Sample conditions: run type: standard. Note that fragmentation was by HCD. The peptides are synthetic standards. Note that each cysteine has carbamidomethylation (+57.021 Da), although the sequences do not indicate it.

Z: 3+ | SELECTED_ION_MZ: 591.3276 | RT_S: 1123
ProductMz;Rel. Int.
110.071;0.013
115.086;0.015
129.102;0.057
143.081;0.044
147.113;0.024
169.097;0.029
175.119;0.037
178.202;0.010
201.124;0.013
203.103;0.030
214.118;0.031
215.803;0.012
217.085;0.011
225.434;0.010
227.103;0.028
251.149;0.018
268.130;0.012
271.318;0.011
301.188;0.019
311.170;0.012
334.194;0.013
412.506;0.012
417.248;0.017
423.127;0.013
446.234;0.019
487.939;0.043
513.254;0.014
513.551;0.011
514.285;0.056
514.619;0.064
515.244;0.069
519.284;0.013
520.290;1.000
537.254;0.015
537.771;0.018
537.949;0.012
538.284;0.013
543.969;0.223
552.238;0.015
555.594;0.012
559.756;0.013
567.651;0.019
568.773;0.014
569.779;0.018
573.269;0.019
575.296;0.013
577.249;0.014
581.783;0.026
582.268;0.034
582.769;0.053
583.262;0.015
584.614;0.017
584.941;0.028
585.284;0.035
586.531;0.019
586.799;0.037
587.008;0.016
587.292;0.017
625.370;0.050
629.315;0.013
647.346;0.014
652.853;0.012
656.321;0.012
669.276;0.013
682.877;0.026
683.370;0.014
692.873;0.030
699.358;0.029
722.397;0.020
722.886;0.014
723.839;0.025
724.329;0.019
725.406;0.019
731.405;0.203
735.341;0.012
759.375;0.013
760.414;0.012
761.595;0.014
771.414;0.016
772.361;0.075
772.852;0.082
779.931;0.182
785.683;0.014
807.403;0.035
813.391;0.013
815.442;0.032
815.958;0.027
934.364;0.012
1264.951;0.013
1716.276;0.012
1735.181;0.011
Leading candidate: AAAPPDAPARPAVAGAGRR (confidence 90%)
Molecular formula: C75H126N28O22
Monoisotopic mass: 1770.9601 Da
Peak identities: 175.119 [y1], 625.370 [y13++], 682.877 [y14++], 731.405 [y15++], 779.931 [y16++], 520.290 [y16+++], 815.442 [y17++], 543.969 [y17+++], 567.651 [y18+++], 143.081 [b2], 214.118 [b3], 311.170 [b4], 692.873 [b16++], 722.397 [y15-H2O++], 722.886 [y15-NH3++], 771.414 [y16-NH3++], 115.086 [a2]